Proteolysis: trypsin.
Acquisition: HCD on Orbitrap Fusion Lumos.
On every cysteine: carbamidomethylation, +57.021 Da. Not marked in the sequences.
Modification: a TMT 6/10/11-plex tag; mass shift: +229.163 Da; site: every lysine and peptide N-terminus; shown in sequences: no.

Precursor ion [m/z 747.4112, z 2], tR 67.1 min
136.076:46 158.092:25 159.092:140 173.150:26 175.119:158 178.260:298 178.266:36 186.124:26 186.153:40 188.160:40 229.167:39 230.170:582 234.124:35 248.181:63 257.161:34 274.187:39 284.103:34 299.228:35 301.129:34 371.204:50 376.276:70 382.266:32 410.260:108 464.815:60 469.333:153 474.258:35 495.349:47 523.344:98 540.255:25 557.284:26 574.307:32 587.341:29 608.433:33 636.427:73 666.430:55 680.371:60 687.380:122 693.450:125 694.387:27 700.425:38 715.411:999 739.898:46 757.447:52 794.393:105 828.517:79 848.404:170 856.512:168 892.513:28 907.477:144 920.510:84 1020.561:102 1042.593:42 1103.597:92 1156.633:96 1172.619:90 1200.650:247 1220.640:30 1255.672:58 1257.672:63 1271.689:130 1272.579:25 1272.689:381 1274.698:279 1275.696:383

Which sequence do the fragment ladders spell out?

The precursor ion (m/z 747.4112, charge 2+) has a neutral mass of 1492.808 Da.

For the y series, read from the C-terminus and start from water plus a proton (19.018):
y1 175.119: +156.101 = R
y2 274.187: +99.068 = V
y4 574.307: +300.120 = a mass that would fit H + Y, or N + W
y6 794.393: +220.086 = a mass that would fit G + Y
y7 907.477: +113.084 = L/I
y8 1020.561: +113.084 = L/I
The gap from the last y ion to the whole peptide (MH+) is 473.25, which corresponds to a mass that would fit M(+15.99) + P, after taking off the terminal +229.16

b series, read from the N-terminus, beginning at a proton (1.007):
b2 474.258: +473.251 = a mass that would fit D + E, or M(+15.99) + P, after taking off the terminal +229.16
b3 587.341: +113.083 = L/I
b4 700.425: +113.084 = L/I
b5 757.447: +57.022 = G
b6 920.510: +163.063 = Y
b8 1220.640: +300.130 = a mass that would fit H + Y, or N + W
Gap between the last b ion and the whole peptide (MH+, less water): 255.16 = a mass that would fit R + V

That gives [gap 473.251]LLGY[gap 300.130]VR; these steps do not settle the rest. Mass does not tell L from I, so L stands for either.

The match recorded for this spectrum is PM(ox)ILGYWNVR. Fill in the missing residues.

(tmt)-PM(ox) accounts for the 473.251 gap (calc. 473.251).
WN accounts for the 300.130 gap (calc. 300.122).
Total: 1492.806 Da calculated, 1492.808 Da from the precursor.

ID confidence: secure
Interpreted peaks: y1 at 175.119, y2 at 274.187, y4 at 574.307, y6 at 794.393, y7 at 907.477, y8 at 1020.561, b2 at 474.258, b3 at 587.341, b4 at 700.425, b5 at 757.447, b6 at 920.510, b8 at 1220.640, y1-NH3 at 158.092, y2-NH3 at 257.161, y3-NH3 at 371.204, y4-NH3 at 557.284, y9-CH4SO at 1103.597, b2-CH4SO at 410.260, b3-CH4SO at 523.344, b4-CH4SO at 636.427, b5-CH4SO at 693.450, b6-CH4SO at 856.512, b7-CH4SO at 1042.593, b8-CH4SO at 1156.633, a1 at 299.228, a6 at 892.513, p-CH4SO²⁺ at 715.411, immonium Y at 136.076, immonium W at 159.092, whole tag at 230.170